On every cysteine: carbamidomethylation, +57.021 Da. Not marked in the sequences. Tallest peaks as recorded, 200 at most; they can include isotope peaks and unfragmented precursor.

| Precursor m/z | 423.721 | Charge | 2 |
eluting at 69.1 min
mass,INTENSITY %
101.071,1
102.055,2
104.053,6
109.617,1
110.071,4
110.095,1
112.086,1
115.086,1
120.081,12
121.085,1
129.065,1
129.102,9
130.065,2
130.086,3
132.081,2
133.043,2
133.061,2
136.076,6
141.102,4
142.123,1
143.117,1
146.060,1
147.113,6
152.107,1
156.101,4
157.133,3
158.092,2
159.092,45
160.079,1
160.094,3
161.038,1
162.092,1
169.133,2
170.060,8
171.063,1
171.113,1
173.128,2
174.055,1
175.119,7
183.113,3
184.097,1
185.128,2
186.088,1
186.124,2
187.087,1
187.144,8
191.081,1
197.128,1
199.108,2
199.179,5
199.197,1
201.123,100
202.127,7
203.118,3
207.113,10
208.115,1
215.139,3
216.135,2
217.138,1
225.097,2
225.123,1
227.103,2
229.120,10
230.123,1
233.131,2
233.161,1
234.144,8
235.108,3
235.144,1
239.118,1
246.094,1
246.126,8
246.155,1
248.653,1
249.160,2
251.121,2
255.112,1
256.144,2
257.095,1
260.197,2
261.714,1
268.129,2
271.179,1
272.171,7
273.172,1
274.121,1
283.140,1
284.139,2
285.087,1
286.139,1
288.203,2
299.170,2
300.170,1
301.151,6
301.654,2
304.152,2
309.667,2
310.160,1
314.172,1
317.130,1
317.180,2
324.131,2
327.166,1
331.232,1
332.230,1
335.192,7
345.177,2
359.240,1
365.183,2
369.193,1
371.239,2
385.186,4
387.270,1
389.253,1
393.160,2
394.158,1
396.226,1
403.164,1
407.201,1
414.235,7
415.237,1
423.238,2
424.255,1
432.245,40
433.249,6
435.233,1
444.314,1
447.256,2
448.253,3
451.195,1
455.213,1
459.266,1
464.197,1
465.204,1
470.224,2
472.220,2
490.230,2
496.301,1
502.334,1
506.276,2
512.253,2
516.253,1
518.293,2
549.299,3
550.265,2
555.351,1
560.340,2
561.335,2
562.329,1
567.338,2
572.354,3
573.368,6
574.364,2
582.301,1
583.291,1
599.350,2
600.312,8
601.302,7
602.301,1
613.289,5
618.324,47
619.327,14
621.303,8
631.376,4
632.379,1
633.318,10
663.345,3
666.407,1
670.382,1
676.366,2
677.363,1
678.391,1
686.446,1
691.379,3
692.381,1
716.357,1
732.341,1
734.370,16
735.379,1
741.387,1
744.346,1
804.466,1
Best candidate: DIWPTSK (prob. 99%)
Modifications: none
Formula: C39H59N9O12
Intensity explained: 54%
Bonds covered: 5 of 6
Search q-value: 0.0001
Precursor neutral mass: 845.427 Da
Order not fixed by the main ion series: D1-I2
Matched peaks:
y1-H2O 129.102
y1-NH3 130.086
y1 147.113
immonium W 159.092
immonium W+i 160.094
int PT-CO 171.113
int PT 199.108
a2 201.123
a2+i 202.127
y2-H2O 216.135
b2 229.120
b2+i 230.123
y2 234.144
int WP-CO 256.144
int PTS-H2O 268.129
int WP 284.139
int PTS 286.139
int IW 300.170
y5-NH3²⁺ 301.151
y5-NH3²⁺+i 301.654
y5²⁺ 309.667
y3-H2O 317.180
y3 335.192
int WPT 385.186
y4-H2O 414.235
y4-H2O+i 415.237
y4 432.245
y4+i 433.249
int WPTS 472.220
b4 512.253
y5-H2O 600.312
y5-NH3 601.302
y5-NH3+i 602.301
b5 613.289
y5 618.324
y5+i 619.327
Apparently also in the isolation window: FMNAIMLDGKK [z=3] - y3 332.230, b3 393.160, y4 447.256, b4 464.197, y5 560.340, y6 691.379, y7 804.466

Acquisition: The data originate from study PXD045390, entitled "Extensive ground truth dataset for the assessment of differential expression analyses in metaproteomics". Peptides were generated by digestion with trypsin. Fragmentation: HCD; instrument: Orbitrap Exploris 480.